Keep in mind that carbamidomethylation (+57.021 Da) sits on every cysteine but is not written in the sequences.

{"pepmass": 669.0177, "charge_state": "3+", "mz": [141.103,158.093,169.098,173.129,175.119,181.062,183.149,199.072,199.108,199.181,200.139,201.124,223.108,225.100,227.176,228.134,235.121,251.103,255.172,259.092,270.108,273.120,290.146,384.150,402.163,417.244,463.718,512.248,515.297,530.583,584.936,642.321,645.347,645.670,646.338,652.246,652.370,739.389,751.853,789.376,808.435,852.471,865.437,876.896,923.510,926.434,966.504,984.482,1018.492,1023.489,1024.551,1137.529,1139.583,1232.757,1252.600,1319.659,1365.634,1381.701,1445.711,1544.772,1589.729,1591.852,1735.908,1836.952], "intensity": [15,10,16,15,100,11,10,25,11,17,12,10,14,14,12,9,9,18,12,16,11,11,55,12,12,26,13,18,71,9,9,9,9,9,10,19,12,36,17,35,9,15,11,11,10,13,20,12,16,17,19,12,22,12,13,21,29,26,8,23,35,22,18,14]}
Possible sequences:
  APTSGPIELDTALSHPGSVR	high
Mods: none; Monoisotopic mass: 2004.0276 Da; Error: +1.8 ppm; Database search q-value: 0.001; From protein: Pantothenate kinase (SMACR_02883, A0A8S8ZNU2); Protein positions: 105-124; Species: Sordaria macrospora; Observed mass: 2004.031 Da; Order taken from the database: A1-P2, S4-G5, P6-I7, E8-L9, S14-H15, P16-V19
What each peak is: {"y1": 175.119, "y5": 515.297, "y7": 739.389, "y8": 852.471, "y9": 923.510, "y10": 1024.551, "y11": 1139.583, "y13": 1381.701, "y15": 1591.852, "y17": 1735.908, "y18": 1836.952, "b2": 169.098, "y1-NH3": 158.093, "a2": 141.103}

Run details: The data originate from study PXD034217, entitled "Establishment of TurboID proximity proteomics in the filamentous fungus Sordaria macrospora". The sample was prepared from Sordaria macrospora. Sample details: material: mycelium; medium: Sordaria Westergaard's medium with 50 nM biotin and 40 mg/L arginine; time: 4 days growth; treatment: biotin boost 10 µM, 30 min; extract: biotin affinity purification (Strep-Tactin). Digestion was done with trypsin. MS instrument: Q Exactive HF. Multiply charged fragments may be listed at their singly charged m/z, since the data were charge-deconvoluted.